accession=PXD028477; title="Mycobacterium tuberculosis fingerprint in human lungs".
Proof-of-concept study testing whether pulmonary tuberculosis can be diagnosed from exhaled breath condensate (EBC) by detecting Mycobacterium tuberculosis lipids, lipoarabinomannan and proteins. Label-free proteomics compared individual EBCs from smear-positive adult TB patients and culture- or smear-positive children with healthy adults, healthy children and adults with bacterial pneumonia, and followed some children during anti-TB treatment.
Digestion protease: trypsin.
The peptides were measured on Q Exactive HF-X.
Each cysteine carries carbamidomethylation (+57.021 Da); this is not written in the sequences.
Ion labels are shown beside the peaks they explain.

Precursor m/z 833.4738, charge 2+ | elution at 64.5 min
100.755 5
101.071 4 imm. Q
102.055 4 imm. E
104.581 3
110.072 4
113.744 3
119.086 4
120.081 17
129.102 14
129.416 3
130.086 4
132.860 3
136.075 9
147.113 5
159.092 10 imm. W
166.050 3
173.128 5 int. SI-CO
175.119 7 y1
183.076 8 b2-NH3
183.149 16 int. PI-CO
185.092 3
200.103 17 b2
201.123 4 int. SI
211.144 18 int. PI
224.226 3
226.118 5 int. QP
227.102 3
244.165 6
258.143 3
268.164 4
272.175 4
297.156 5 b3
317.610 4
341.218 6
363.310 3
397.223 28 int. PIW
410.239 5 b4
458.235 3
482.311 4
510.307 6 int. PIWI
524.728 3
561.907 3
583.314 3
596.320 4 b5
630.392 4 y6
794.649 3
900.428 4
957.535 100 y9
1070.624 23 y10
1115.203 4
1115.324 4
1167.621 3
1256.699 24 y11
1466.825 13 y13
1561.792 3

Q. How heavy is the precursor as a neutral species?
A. With 1.00728 as the proton mass, (m/z − 1.00728) × 2 = 1664.933 Da.

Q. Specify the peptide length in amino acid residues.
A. It contains 15 residues.

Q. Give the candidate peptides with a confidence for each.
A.
- AQPIWIPTESIAAIR - 0.99